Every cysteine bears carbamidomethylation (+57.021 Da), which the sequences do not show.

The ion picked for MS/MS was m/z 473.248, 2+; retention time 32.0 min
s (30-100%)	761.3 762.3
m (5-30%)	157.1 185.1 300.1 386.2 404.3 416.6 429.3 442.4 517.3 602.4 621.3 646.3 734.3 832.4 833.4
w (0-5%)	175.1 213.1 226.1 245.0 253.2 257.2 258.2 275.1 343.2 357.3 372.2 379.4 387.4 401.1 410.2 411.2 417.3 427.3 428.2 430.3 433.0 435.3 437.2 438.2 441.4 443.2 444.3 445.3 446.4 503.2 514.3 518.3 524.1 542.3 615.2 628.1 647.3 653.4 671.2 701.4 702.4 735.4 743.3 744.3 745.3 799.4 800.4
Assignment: LADELEQK
Reliability: secure
Alternatives: n/a
Molecular formula: C40H68N10O16
Monoisotopic mass: 944.4815 Da
Share of listed intensity explained: 70%
Bond coverage: 7 of 7
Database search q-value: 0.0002
Order taken from the database: none
Peak identities:
- 157.1: a2
- 185.1: b2
- 258.2: y2-NH3
- 275.1: y2
- 300.1: b3
- 386.2: y3-H2O
- 387.4: y3-H2O M+1
- 404.3: y3
- 411.2: b4-H2O
- 416.6: y7++
- 429.3: b4
- 430.3: b4 M+1
- 514.3: a5
- 517.3: y4
- 518.3: y4 M+1
- 542.3: b5
- 646.3: y5
- 647.3: y5 M+1
- 671.2: b6
- 743.3: y6-H2O
- 744.3: y6-NH3
- 745.3: y6-NH3 M+1
- 761.3: y6
- 762.3: y6 M+1
- 799.4: b7
- 832.4: y7
- 833.4: y7 M+1

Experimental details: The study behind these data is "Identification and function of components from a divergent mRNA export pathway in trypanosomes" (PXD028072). Derived from Trypanosoma cruzi Dm28c. Recorded for this sample: strain: Dm28c; genotype: wild type. The protease here was trypsin. The instrument in this experiment was LTQ Orbitrap XL ETD. MS2 resolution: low (0.5 m/z tolerance).